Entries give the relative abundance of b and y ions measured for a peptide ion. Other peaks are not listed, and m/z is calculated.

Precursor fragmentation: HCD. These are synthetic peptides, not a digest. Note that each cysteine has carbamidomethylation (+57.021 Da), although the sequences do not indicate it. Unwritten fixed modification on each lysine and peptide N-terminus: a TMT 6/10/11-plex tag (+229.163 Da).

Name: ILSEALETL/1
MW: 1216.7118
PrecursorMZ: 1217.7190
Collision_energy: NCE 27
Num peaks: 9
343.254 27 b1
456.338 35 b2
543.370 18 b3
672.413 48 b4
743.450 67 b5
856.534 77 b6
875.472 2 y8
985.577 100 b7
1086.624 50 b8

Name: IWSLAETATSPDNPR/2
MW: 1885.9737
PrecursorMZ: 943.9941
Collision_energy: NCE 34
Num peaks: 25
175.119 12 y1
272.172 19 y2
343.254 88 b1
386.215 100 y3
529.334 38 b2
598.294 12 y5
616.366 25 b3
685.326 12 y6
729.450 31 b4
786.374 12 y7
800.487 19 b5
857.411 12 y8
929.529 31 b6
958.459 31 y9
1030.577 19 b7
1087.501 12 y10
1101.614 12 b8
1158.539 31 y11
1202.662 6 b9
1271.623 25 y12
1289.694 6 b10
1358.655 31 y13
1501.774 19 b12
1544.734 44 y14
1615.817 6 b13

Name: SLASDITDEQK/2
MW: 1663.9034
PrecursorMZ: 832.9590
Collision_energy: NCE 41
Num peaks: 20
317.202 75 b1
376.276 40 y1
430.286 52 b2
501.323 35 b3
504.334 28 y2
588.355 16 b4
633.377 35 y3
703.382 100 b5
748.404 12 y4
816.466 13 b6
849.452 15 y5
917.514 6 b7
962.536 12 y6
1032.541 22 b8
1077.562 3 y7
1161.584 6 b9
1164.595 6 y8
1235.632 4 y9
1289.642 2 b10
1348.716 2 y10

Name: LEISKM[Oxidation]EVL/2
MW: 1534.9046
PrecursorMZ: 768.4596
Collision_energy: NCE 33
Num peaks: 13
231.170 3 y2
343.254 41 b1
472.297 51 b2
515.339 28 b5 2+
585.381 23 b3
588.857 12 b6 2+
653.378 84 b7 2+
672.413 9 b4
702.912 100 b8 2+
864.506 3 y5
951.538 13 y6
1064.622 12 y7
1193.665 12 y8